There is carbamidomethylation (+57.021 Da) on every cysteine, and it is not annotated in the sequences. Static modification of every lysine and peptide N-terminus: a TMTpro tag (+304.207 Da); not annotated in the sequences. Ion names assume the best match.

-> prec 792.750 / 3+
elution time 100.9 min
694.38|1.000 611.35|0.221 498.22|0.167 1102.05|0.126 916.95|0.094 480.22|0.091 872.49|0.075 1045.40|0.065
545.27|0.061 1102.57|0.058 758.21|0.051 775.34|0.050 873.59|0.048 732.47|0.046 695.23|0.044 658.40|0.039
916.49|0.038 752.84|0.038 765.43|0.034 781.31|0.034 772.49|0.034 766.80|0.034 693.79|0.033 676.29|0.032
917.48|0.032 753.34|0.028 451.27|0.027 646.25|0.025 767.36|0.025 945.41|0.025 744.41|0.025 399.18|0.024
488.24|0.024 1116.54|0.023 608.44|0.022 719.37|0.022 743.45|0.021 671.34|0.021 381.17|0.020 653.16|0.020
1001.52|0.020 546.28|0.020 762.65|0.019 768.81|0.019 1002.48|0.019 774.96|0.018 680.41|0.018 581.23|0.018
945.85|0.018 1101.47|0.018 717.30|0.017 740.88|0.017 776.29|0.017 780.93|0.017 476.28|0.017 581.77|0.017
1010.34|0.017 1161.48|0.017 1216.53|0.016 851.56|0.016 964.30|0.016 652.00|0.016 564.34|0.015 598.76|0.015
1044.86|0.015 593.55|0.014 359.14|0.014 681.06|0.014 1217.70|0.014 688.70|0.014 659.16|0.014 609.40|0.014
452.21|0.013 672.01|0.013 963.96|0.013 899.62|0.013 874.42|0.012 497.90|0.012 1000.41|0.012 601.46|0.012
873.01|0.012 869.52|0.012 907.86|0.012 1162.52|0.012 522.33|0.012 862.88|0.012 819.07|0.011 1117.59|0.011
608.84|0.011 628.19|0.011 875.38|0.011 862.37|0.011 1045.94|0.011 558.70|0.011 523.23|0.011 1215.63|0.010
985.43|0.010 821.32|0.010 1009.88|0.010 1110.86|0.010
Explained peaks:
488.24	y4
545.27	y5 +G
658.40	y6 +L
772.49	y7 +N
1001.52	y10 +GAT
872.49	b5
1116.54	b7 +PF
916.95	b14++
1102.05	b18++
546.28	y5 iso1
1117.59	b7 iso1
Sequences that fit:
1) FAFTTPFVCGATNLGEALR, 90%
PTMs: only the fixed ones
Molecular formula: C102[13C]7H167N25[15N]2O30S
Theoretical neutral mass: 2375.2268 Da
Matched intensity: 14%
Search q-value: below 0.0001
Species: Streptomyces formicae
Observed mass: 2375.228 Da

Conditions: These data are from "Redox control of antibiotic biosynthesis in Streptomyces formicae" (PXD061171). Sample species: Streptomyces formicae. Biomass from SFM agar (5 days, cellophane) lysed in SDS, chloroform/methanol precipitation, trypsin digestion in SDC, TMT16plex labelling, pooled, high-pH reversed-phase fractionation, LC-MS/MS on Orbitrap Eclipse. Sample conditions: material: whole-cell biomass; medium: SFM agar; time: 5 days growth. The peptides come from proteins digested with trypsin. Instrument and fragmentation method: Orbitrap Eclipse, CID. Fragments were measured at unit resolution, so match them within 0.5 m/z.